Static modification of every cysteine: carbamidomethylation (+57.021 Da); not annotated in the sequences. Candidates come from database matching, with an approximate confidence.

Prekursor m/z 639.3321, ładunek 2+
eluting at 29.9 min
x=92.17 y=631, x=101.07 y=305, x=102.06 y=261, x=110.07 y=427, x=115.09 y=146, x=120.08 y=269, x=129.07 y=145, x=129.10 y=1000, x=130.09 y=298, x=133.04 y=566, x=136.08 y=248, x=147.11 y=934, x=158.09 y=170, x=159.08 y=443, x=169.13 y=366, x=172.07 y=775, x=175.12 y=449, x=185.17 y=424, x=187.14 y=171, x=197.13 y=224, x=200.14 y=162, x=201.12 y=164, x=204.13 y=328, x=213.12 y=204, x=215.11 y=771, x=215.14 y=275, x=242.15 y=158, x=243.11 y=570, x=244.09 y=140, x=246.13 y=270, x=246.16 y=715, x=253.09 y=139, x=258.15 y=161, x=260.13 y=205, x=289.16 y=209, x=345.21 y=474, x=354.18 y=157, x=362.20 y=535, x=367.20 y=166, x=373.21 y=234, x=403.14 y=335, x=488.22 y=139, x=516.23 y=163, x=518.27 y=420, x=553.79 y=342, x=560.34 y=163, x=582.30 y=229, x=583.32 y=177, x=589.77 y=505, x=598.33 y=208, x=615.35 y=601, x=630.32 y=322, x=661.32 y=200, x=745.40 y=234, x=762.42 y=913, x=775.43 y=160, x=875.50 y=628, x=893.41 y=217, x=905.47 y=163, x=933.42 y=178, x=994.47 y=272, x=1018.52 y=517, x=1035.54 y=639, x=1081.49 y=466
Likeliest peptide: GGGACLFNRPTK
Posterior probability: 99%
Chemical formula: C54H88N18O16S | Precursor error: +11.7 ppm | Share of listed intensity explained: 53% | Protein: Disintegrin and metalloproteinase domain-containing protein 23 (Adam23, Q9R1V7) | Protein positions: 484-495
Annotation: 101.07 (int(GA-CO)), 120.08 (Imm-F), 129.07 (int(GA)), 129.10 (y1-H2O), 130.09 (y1-NH3), 133.04 (Imm-C(cam)), 147.11 (y1), 172.07 (b3), 215.11 (a4), 243.11 (b4), 345.21 (y3), 403.14 (b5), 516.23 (b6), 518.27 (y8(2+)), 553.79 (y9(2+)), 582.30 (y10(2+)), 598.33 (y5-NH3), 615.35 (y5), 630.32 (precursor-H2O(2+)), 745.40 (y6-NH3), 762.42 (y6), 875.50 (y7), 933.42 (b9), 1018.52 (y8-NH3), 1035.54 (y8)

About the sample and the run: The origin of the sample is Mus musculus. Experimental condition: material: brain tryptic digest; dose: 100 ng peptide injected. Protein digestion was performed with trypsin. Recorded with HCD fragmentation (instrument: Q Exactive).